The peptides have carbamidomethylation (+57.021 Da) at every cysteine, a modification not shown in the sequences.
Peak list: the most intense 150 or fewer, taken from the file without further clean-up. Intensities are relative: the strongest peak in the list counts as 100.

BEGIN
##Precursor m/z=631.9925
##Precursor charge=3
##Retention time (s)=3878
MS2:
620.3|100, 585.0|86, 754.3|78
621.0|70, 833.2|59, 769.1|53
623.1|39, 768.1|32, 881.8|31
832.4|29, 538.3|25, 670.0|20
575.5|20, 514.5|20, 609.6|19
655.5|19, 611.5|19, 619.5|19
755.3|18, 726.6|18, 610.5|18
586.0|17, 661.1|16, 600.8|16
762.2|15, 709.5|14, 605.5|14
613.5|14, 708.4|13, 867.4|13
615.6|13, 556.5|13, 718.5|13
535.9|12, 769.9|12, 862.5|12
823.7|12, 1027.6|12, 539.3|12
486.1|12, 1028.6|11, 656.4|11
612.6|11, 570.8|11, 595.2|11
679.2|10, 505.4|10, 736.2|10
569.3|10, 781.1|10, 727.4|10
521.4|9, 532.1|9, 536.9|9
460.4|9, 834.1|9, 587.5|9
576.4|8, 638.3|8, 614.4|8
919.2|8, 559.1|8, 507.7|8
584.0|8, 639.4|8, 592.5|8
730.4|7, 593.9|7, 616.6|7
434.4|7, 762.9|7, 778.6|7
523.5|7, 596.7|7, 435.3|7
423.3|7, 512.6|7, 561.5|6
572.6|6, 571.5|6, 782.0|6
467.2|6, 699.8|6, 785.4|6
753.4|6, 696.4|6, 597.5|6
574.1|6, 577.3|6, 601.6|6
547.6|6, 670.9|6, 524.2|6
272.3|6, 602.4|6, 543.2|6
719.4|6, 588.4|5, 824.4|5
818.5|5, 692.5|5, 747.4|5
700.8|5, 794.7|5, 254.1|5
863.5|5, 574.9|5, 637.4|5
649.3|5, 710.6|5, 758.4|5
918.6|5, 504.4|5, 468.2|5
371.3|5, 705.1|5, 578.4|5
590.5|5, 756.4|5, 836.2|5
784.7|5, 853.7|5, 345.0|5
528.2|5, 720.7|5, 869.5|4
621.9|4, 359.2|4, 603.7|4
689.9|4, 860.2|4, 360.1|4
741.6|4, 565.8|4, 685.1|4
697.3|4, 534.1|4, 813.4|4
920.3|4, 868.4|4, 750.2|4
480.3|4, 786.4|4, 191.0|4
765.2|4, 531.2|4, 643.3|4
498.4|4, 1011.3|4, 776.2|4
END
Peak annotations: 620.3 [y11²⁺], 585.0 [y10²⁺], 754.3 [y6], 538.3 [y4], 670.0 [y12²⁺ or b14-H2O²⁺], 514.5 [b11²⁺], 655.5 [b7], 755.3 [y6 13C], 726.6 [b8], 709.5 [b8-NH3], 708.4 [b8-H2O], 867.4 [y7], 556.5 [b6], 862.5 [y16²⁺ or b10-H2O], 823.7 [b9], 1027.6 [b11], 539.3 [y4 13C], 679.2 [b14²⁺], 505.4 [b11-H2O²⁺], 727.4 [b8 13C], 423.3 [y3], 272.3 [b3], 710.6 [b8-NH3 13C], 371.3 [b4], 868.4 [y7 13C]
Top hit: GITVNAVAPGFIDTDM[Oxidation]TR (confidence 99%)
Modified residues: oxidation on M16
Theoretical neutral mass: 1892.9302 Da
Cleavages seen: 10 of 17
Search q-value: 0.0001
Neutral mass: 1892.956 Da

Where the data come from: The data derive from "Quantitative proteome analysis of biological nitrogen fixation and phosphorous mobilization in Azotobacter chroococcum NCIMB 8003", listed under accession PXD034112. Label-free quantitative proteomics of the free-living diazotroph Azotobacter chroococcum grown under nitrogen-fixing (diazotrophic) and/or phosphorus-mobilizing conditions. Cells were sampled at matched growth and consumption rates to compare proteome changes between conditions. The dataset was later reanalysed to test how statistical methods affect functional enrichment. The sample: organism: Azotobacter chroococcum; strain: NCIMB 8003; material: cells. Digestion protease: trypsin. The measurements used Orbitrap Fusion as the mass spectrometer and CID for fragmentation. MS2 resolution: low (0.5 m/z tolerance).